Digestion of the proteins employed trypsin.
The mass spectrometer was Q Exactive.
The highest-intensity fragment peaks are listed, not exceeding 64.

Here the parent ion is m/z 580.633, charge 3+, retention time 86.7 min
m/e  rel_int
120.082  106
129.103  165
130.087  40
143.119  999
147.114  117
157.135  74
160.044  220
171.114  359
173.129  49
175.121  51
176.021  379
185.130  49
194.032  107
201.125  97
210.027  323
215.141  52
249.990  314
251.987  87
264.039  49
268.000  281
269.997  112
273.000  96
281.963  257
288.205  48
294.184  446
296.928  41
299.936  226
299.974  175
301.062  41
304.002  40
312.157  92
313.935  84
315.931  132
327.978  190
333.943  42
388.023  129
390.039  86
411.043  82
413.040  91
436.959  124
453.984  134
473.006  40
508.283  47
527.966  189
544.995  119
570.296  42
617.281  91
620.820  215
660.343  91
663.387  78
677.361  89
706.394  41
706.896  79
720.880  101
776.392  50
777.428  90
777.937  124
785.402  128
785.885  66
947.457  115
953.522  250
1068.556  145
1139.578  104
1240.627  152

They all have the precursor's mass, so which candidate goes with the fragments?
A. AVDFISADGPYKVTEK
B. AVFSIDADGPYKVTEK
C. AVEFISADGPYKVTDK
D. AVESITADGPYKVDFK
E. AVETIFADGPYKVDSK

It is D, AVESITADGPYKVDFK. Matching b and y ions: 3 for A, 3 for B, 4 for C, 13 for D and 4 for E.

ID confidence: very high, 99%
Ions assigned: {"imm. F": 120.08, "y1-H2O": 129.10, "y1-NH3": 130.09, "a2": 143.12, "y1": 147.11, "b2": 171.11, "y2": 294.18, "y4": 508.28, "y10++": 570.30, "y11++": 620.82, "y12++": 677.36, "y13++": 720.88, "y14-H2O++": 776.39, "y14++": 785.40, "y8": 953.52, "y9": 1068.56, "y10": 1139.58, "y11": 1240.63}